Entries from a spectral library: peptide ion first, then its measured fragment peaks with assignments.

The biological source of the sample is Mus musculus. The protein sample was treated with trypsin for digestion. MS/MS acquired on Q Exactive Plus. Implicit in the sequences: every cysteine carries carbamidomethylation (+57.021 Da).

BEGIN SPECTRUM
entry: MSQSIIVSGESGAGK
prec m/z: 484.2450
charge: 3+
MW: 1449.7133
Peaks
101.071 -> 17 imm Q, 102.055 -> 30 imm E
104.053 -> 24 imm M, 110.072 -> 57
120.081 -> 34, 129.066 -> 9
129.102 -> 63 y1-H2O, 130.086 -> 26 y1-NH3
136.076 -> 23, 143.081 -> 8
145.061 -> 10, 147.113 -> 36 y1
159.092 -> 73, 166.061 -> 17
173.129 -> 9, 175.119 -> 38
185.164 -> 18, 187.086 -> 23
187.108 -> 8 y2-NH3, 198.087 -> 9 int SGA-H2O
199.180 -> 11, 201.123 -> 16
204.134 -> 21 y2, 215.139 -> 13
216.098 -> 17 int SGA, 220.108 -> 12
237.134 -> 27, 246.181 -> 8
249.159 -> 12, 275.171 -> 14 y3
285.119 -> 13, 296.198 -> 8
300.155 -> 8, 301.690 -> 11
314.154 -> 8, 332.193 -> 19 y4
347.135 -> 9 b3, 398.203 -> 10
407.229 -> 13, 416.160 -> 25 b4-H2O
419.226 -> 42 y5, 434.171 -> 13 b4
462.698 -> 10, 468.216 -> 11
476.200 -> 12, 519.260 -> 9 a5
529.241 -> 31 b5-H2O, 547.255 -> 17 b5
548.265 -> 17 y6, 549.308 -> 11
598.272 -> 12, 605.289 -> 46 y7
642.329 -> 9 b6-H2O, 660.339 -> 11 b6
674.305 -> 11 y8-H2O, 692.319 -> 100 y8
712.364 -> 13, 784.396 -> 13
791.387 -> 33 y9, 793.398 -> 8
796.297 -> 13, 821.424 -> 9
869.375 -> 11, 926.462 -> 9
END SPECTRUM
Estimated probability: 99%

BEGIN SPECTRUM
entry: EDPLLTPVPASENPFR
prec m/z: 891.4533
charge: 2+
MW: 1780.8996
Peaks
129.102 -> 14, 130.086 -> 3
136.076 -> 13, 147.113 -> 3
166.061 -> 4, 175.119 -> 10 y1
183.113 -> 4, 183.149 -> 20 int PL-CO
187.145 -> 3 int LT-CO, 201.123 -> 4
211.106 -> 4, 211.143 -> 21 int PL
215.139 -> 11 int LT, 223.156 -> 3
227.175 -> 3 int LL, 234.124 -> 3
240.134 -> 3, 243.135 -> 3
245.076 -> 4 b2, 251.150 -> 22
310.140 -> 4, 313.138 -> 3
324.118 -> 13 b3-H2O, 324.227 -> 13 int PLL
341.146 -> 3 int ENP, 342.129 -> 8 b3
398.219 -> 14, 407.264 -> 5
419.238 -> 3 y3, 425.274 -> 5 int PLLT
427.218 -> 5 a4, 437.201 -> 9 b4-H2O
439.255 -> 3 int DPLL, 455.214 -> 13 b4
459.220 -> 4 y8^2, 533.278 -> 3 y4
540.304 -> 4 a5, 568.296 -> 20 b5
651.333 -> 9 b6-H2O, 669.345 -> 11 b6
735.367 -> 10, 735.872 -> 13
917.448 -> 26 y8, 1000.488 -> 5
1019.475 -> 9, 1113.570 -> 100 y10
1161.612 -> 4, 1170.581 -> 4
1214.618 -> 49 y11, 1327.689 -> 15 y12
1328.672 -> 4, 1382.736 -> 12
1383.740 -> 19, 1530.808 -> 5
END SPECTRUM
Estimated probability: 99%

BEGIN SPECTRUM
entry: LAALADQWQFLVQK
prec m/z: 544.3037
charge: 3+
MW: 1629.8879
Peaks
120.081 -> 21 imm F, 129.067 -> 2
129.102 -> 15 y1-H2O, 130.065 -> 26
130.086 -> 10 y1-NH3, 132.081 -> 11
133.060 -> 3, 147.113 -> 15 y1
157.134 -> 55 a2, 159.092 -> 100 imm W
170.060 -> 10, 185.128 -> 75 b2
187.071 -> 3 int AD, 187.086 -> 3
211.144 -> 5, 228.135 -> 9 int VQ
233.164 -> 3 int FL-CO, 239.150 -> 3
240.134 -> 8, 244.093 -> 4 int DQ
256.165 -> 51 b3, 257.160 -> 18 y2-H2O
258.144 -> 33 y2-NH3, 261.160 -> 12 int FL
275.171 -> 26 y2, 276.136 -> 3 int QF
278.088 -> 2, 298.119 -> 14
300.155 -> 3 int LAD, 315.142 -> 4
327.203 -> 12 int AALA, 328.160 -> 2
341.255 -> 8 a4, 369.251 -> 8 b4
371.194 -> 3 int ALAD, 372.192 -> 4
374.240 -> 30 y3, 389.218 -> 8 int QFL
395.134 -> 3, 424.216 -> 3
426.177 -> 4, 428.215 -> 3 int LADQ
440.288 -> 8 b5, 487.326 -> 24 y4
555.312 -> 5 b6, 617.368 -> 3 y5-NH3
634.392 -> 45 y5, 638.354 -> 3
683.371 -> 9 b7, 744.452 -> 4
745.426 -> 23 y6-NH3, 762.450 -> 15 y6
948.531 -> 15 y7
END SPECTRUM
Estimated probability: 99%